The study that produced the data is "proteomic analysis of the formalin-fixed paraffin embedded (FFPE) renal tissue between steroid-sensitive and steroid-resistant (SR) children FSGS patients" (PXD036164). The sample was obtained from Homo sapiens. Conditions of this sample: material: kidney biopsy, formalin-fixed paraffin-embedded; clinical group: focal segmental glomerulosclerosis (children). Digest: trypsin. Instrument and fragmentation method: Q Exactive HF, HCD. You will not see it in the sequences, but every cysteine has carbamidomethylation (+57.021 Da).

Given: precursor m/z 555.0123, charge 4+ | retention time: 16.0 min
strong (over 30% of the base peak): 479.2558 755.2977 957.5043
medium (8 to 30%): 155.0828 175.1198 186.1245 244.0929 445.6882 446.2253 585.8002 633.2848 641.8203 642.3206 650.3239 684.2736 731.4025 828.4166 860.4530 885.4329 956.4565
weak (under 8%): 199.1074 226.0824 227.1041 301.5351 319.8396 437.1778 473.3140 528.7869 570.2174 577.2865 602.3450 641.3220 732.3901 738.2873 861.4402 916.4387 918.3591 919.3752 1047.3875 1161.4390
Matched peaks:
175.1198 y1
473.3140 y4
731.4025 y6
860.4530 y7
957.5043 y8
479.2558 y8²⁺
319.8396 y8³⁺
528.7869 y9²⁺
585.8002 y10²⁺
650.3239 y11²⁺
570.2174 b5
755.2977 b7
918.3591 b8
1047.3875 b9
1161.4390 b10
577.2865 y10-NH3²⁺
641.3220 y11-H2O²⁺
641.8203 y11-NH3²⁺
199.1074 internal-PE-CO
226.0824 internal-EN-H2O
227.1041 internal-PE
244.0929 internal-EN
642.3206 y11-NH3²⁺ iso1
Peptide call: SSEHENAYENVPEEEGK[Methyl]VR
Assignment confidence: 0.80
Not ruled out: none close
Precursor neutral mass: 2216.020 Da